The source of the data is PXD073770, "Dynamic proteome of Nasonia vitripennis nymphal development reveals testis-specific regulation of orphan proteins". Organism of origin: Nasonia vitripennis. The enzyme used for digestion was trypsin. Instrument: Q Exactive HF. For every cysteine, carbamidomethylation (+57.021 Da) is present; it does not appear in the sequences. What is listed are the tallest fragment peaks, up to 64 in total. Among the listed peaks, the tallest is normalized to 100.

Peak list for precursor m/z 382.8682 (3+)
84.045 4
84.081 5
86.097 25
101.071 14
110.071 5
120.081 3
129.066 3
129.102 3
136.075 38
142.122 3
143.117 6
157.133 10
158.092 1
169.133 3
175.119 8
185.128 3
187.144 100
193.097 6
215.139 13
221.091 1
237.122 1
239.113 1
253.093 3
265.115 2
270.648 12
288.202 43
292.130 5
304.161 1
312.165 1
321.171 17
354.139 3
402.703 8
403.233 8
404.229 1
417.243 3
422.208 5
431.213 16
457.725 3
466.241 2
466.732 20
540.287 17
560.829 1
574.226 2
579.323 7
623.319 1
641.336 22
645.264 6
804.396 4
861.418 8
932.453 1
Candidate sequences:
1. TLAGYTHDLR (firm)
Formula: C50H79N15O16 | Matched intensity: 89% | Bonds covered: 8 of 9 | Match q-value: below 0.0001 | Order not fixed by the main ion series: T1-L2
Matched peaks: 187.144 [a(2)], 288.202 [y(2)], 136.075 [Y immonium], 86.097 [L/I immonium], 641.336 [y(5)], 466.732 [y(8)++], 540.287 [y(4)], 321.171 [y(5)++], 431.213 [y(7)++], 101.071 [int. AG-CO], 215.139 [b(2)], 270.648 [y(4)++], 157.133 [int. LA-CO], 403.233 [y(3)], 175.119 [y(1)], 402.703 [y(6)++], 861.418 [y(7)], 193.097 [int. GY-CO], 110.071 [H immonium], 292.130 [int. AGY], 422.208 [y(7)-H2O++], 804.396 [y(6)], 457.725 [y(8)-H2O++], 185.128 [int. LA], 253.093 [int. HD], 129.066 [int. AG], 354.139 [int. THD], 265.115 [int. YT], 932.453 [y(8)], 221.091 [int. GY], 237.122 [int. YT-CO], 312.165 [y(5)-H2O++], 239.113 [int. TH], 623.319 [y(5)-H2O], 158.092 [y(1)-NH3]